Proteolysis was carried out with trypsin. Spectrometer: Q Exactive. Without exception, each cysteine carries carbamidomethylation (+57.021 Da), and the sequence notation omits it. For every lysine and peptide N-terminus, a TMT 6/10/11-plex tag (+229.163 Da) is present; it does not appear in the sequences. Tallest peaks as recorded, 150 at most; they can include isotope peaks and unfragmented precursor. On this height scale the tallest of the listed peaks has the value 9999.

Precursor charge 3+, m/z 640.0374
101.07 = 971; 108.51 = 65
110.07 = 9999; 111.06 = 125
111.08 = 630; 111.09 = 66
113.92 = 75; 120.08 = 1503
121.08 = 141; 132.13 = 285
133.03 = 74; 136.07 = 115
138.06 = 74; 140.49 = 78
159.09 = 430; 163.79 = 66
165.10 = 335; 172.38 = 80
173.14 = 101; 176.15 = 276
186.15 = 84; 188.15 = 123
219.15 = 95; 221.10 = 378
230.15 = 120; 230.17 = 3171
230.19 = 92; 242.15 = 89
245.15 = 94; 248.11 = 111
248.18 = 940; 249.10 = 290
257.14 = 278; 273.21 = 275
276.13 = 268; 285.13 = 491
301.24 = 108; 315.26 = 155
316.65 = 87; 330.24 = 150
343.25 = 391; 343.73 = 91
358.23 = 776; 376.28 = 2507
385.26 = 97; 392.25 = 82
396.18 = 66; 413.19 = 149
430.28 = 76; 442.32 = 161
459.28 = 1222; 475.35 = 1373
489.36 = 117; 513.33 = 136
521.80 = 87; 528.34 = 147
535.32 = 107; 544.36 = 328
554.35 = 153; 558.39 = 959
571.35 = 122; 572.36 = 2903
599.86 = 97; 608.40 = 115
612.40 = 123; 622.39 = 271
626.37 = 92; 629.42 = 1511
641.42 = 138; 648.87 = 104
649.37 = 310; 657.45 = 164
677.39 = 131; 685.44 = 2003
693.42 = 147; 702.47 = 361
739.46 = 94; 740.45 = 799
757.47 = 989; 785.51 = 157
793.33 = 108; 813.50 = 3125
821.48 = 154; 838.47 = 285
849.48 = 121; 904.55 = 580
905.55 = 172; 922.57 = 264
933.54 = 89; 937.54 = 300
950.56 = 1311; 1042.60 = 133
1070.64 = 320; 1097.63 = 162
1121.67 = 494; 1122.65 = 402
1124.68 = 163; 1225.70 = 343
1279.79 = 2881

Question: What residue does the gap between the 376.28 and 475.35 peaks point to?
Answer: The residue matching the gap of 99.07 is valine (V), residue mass 99.07.

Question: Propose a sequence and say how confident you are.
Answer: QTLIQHFQAM[Oxidation]VK
Posterior probability: 0.99

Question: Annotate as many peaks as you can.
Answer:
101.07 → Q immonium
110.07 → H immonium
111.08 → H immonium iso1
120.08 → F immonium
230.17 → intact tag
242.15 → internal-IQ
257.14 → internal-HF-CO
276.13 → internal-FQ
285.13 → internal-HF
330.24 → a1
358.23 → b1
376.28 → y1
413.19 → internal-QHF
459.28 → b2
475.35 → y2
544.36 → a3
554.35 → b3-H2O
572.36 → b3
622.39 → y3
629.42 → y4-CH4SO
648.87 → b9++
657.45 → a4
685.44 → b4
693.42 → y4
757.47 → y5-CH4SO
785.51 → a5
813.50 → b5
821.48 → y5
904.55 → y6-CH4SO
905.55 → y6-CH4SO iso1
922.57 → a6
933.54 → b6-NH3
950.56 → b6
1097.63 → b7

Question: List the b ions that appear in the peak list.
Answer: b1, b2, b3, b4, b5, b6, b7 and b9.

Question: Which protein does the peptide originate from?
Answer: Amyloid beta precursor like protein 2 (APLP2, Q06481), residues 428 to 439.

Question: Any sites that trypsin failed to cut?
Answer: Missed cleavages: none.